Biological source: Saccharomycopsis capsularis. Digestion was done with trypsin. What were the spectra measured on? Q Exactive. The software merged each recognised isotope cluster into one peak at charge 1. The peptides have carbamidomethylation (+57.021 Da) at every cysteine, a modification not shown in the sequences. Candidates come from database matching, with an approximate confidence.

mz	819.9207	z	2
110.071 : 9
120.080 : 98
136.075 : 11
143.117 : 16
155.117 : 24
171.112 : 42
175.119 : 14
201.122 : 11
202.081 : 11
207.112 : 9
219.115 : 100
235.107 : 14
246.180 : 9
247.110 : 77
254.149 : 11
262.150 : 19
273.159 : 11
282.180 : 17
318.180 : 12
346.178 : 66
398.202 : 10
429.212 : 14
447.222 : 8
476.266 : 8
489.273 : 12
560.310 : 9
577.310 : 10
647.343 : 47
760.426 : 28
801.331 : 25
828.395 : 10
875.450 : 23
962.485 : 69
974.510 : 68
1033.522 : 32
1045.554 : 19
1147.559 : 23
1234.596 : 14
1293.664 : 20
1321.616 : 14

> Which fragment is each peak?
y2 +VK 246.180
y4 +TE 476.266
y5 +T 577.310
y9 974.510
y10 +A 1045.554
y12 +TF 1293.664
y12^2 647.343
b2 +M[Oxidation]V 247.110
b3 +V 346.178
b4 +T 447.222
b3-64 282.180
b4-18 429.212
a2 219.115
a3 318.180
internal VT 201.122
internal SN 202.081
internal PSNV 398.202
Imm-F 120.080

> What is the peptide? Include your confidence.
M[Oxidation]VVTFAPSNVTTEVK 99%

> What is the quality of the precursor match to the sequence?
The calculated m/z is 819.9240, so the error is -4.0 ppm.